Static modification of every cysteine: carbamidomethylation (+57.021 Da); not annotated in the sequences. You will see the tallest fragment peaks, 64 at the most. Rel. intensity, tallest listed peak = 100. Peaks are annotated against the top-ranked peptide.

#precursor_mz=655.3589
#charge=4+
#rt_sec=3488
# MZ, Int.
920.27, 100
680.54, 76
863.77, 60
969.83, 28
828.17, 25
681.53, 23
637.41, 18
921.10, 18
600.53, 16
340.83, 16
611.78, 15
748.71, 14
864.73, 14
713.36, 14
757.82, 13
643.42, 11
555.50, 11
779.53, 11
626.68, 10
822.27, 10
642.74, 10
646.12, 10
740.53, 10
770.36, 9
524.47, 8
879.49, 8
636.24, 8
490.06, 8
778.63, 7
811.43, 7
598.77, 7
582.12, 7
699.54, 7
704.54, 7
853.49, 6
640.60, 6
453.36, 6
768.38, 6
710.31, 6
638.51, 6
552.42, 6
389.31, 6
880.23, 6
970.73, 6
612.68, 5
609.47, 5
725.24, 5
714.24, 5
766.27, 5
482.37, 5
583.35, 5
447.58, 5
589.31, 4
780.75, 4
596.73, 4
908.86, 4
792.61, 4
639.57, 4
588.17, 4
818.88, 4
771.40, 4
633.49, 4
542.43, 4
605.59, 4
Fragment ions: 680.54 is y6+, 779.53 is y7+, 748.71 is y21+++, 600.53 is b11++, 713.36 is b13++, 770.36 is b15++, 828.17 is b16++, 863.77 is b17++, 920.27 is b18++, 340.83 is y6++ or b7++, 969.83 is y18++ or b19++, 681.53 is y6+ isotope
Shortlist:
* DAGMFGTLRHLIIGGDALVPHIVSK as its M+1 isotope: moderate, 70%
Observed mass: 2617.406 Da (M+1 peak)

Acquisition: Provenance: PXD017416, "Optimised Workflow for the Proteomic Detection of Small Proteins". Sampled organism(s): Bacillus subtilis subsp. subtilis str. 168. Conditions of this sample: strain: 168 trp+; material: cells (intracellular proteins); extract: Lys-C digest; method: LTQ Orbitrap Elite, CID. Peptide fragmentation: CID. Fragment masses are of low resolution, good to about 0.5 m/z.